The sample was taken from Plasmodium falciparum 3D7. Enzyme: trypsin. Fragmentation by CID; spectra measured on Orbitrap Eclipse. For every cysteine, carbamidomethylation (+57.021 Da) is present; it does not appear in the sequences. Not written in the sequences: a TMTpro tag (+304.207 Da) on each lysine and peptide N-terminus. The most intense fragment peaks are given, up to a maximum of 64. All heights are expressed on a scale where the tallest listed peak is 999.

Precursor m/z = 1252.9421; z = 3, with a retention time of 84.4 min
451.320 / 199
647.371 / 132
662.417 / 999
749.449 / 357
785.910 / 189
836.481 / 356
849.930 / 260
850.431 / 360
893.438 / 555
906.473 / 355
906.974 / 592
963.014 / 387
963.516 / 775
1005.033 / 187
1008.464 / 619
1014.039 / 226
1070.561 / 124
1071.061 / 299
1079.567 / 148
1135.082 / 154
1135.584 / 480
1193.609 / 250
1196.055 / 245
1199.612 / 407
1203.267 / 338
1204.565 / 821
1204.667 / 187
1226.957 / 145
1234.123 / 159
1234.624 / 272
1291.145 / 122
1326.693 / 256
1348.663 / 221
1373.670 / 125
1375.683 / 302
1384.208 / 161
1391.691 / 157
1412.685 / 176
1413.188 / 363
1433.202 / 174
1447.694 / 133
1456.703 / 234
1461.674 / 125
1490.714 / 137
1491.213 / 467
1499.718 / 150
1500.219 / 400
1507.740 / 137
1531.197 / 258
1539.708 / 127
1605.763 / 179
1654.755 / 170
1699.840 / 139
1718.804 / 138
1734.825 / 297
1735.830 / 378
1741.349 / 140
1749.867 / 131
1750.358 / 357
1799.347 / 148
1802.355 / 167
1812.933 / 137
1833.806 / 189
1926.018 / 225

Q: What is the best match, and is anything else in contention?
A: NVEMDDKEELITNEQS(ph)NNESSPNK - very high, 99%

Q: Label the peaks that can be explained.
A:
451.320,y1
647.371,b3
662.417,y3
749.449,y4
836.481,y5
849.930,b9 2+
850.431,b9 2+ iso1
893.438,b5
906.473,b10 2+
906.974,b10 2+ iso1
963.014,b11 2+
963.516,b11 2+ iso1
1005.033,b12-NH3 2+
1008.464,b6
1070.561,b13 2+
1071.061,b13 2+ iso1
1079.567,y7
1135.082,b14 2+
1193.609,y8
1734.825,y13-H3PO4
1735.830,y13-H3PO4 iso1

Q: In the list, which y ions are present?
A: y1, y3, y4, y5, y7 and y8.

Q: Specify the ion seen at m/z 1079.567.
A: The peak at m/z 1079.567 is assigned to y7, which represents the last 7 residues (NESSPNK), charge 1+.